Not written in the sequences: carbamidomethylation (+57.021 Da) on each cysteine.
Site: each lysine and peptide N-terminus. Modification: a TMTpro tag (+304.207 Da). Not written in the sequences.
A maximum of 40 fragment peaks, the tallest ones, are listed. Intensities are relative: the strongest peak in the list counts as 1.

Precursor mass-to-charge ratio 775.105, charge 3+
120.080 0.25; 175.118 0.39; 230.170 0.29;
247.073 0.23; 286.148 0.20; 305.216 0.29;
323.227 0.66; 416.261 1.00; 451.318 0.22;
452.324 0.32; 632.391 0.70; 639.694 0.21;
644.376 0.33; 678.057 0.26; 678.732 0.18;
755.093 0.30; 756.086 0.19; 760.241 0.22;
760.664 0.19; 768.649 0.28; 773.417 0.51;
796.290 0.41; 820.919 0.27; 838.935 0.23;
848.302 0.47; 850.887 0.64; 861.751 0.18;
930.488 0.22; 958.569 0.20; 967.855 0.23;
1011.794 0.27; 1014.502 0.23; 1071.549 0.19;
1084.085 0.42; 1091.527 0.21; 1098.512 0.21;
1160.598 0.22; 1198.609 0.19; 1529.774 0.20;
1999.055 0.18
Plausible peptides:
* LVDIEEKDELDLQR | fairly high, 90%
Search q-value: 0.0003 | Neutral mass: 2322.293 Da | Residues the ladder does not order: L1-D3, I4-D8, L10-D11, L12-Q13
Assignments:
y1: 175.118
y2-NH3: 286.148
whole tag: 305.216
y3: 416.261
b3: 632.391
y5: 644.376
y6: 773.417

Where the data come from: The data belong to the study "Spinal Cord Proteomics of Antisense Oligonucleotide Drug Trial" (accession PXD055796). The specimen is from Homo sapiens. The sample: run type: fraction series; material: spinal cord tissue; extract: high-pH reversed-phase peptide fraction; fraction: 62. Enzyme: trypsin. Instrument: Orbitrap Astral; fragmentation: HCD.